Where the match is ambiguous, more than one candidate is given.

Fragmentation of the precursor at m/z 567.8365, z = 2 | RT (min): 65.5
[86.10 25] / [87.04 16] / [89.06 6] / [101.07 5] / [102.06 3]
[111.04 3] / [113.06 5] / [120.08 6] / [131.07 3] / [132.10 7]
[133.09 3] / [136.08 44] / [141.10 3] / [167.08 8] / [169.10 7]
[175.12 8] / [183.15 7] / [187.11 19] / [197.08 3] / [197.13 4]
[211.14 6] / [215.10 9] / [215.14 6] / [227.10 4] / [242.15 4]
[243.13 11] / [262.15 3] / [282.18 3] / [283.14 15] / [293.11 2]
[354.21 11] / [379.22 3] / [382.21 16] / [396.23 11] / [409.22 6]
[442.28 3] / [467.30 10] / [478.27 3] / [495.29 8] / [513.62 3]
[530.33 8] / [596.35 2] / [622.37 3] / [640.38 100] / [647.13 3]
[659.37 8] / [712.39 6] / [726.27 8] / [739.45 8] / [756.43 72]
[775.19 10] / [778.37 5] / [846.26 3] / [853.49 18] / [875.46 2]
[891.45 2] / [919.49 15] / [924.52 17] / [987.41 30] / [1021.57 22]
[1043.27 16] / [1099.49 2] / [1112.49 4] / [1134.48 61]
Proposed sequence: LPANVPTPRGL
Match probability: 99%
Not ruled out: -
PTMs: none; Calculated mass: 1133.6557 Da; Matched intensity: 38%; Bond coverage: 7 of 10; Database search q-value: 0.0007; Protein: Cleavage stimulation factor subunit 2 (CSTF2, P33240); Protein's organism: Homo sapiens; Precursor neutral mass: 1133.658 Da; Order not shown by the fragments: P6-T7, P8-G10
Peaks accounted for:
86.10: Imm-L/I
132.10: y1
183.15: a2
211.14: b2
282.18: b3
283.14: int(PAN)
382.21: int(PANV)
396.23: b4
442.28: y4
467.30: a5
478.27: b5-NH3
495.29: b5
622.37: y6-H2O
640.38: y6
739.45: y7
853.49: y8
924.52: y9
1021.57: y10

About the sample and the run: The biological material was derived from Homo sapiens. Recorded for this sample: extract: MHC class I immunoprecipitated peptides. Peptides analyzed as is, no protease digest. Acquisition was done on orbitrap.